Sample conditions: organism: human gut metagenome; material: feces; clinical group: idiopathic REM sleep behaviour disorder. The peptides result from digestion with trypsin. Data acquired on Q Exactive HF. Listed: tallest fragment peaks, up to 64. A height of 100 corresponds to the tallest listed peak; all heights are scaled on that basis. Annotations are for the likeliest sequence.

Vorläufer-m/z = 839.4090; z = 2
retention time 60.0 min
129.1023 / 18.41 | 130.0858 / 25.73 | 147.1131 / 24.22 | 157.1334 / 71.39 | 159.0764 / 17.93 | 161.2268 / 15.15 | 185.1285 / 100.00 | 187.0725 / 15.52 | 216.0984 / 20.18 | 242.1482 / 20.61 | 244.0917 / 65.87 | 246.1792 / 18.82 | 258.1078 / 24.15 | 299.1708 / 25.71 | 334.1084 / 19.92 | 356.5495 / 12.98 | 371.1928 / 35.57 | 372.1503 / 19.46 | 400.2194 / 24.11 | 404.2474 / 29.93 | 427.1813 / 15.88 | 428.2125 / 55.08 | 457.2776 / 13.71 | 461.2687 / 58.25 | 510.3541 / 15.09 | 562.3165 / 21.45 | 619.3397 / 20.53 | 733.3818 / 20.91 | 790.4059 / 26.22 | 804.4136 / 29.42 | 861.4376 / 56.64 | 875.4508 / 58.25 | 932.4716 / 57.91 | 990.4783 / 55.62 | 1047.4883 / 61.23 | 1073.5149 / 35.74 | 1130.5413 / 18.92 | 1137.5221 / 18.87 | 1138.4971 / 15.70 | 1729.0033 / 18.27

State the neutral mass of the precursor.
Using (m/z − 1.00728) × 2, the mass is 1676.803 Da.

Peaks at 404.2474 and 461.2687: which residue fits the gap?
Measured gap 57.0213 versus residue mass 57.0215: a match to glycine (G).

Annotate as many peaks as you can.
y1-H2O+ 129.1023
y1-NH3+ 130.0858
y1+ 147.1131
a2+ 157.1334
internal GT 159.0764
b2+ 185.1285
internal DA 187.0725
internal GTG 216.0984
internal NE 244.0917
y2+ 246.1792
internal DAA 258.1078
b3+ 299.1708
internal DAAN 372.1503
a4+ 400.2194
y4+ 404.2474
b4+ 428.2125
y5+ 461.2687
y6+ 562.3165
y7+ 619.3397
y8+ 733.3818
y9+ 804.4136
y10+ 875.4508
y11+ 990.4783
y12-CH4SO+ 1073.5149
y12+ 1137.5221

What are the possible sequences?
LANEIM(ox)DAANGTGSAVK
Confidence: 99%

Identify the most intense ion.
m/z 185.1285 = b2+; the first 2 residues (LA), charge 1+.

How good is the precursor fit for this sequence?
Expected m/z 839.4093; deviation -0.3 ppm.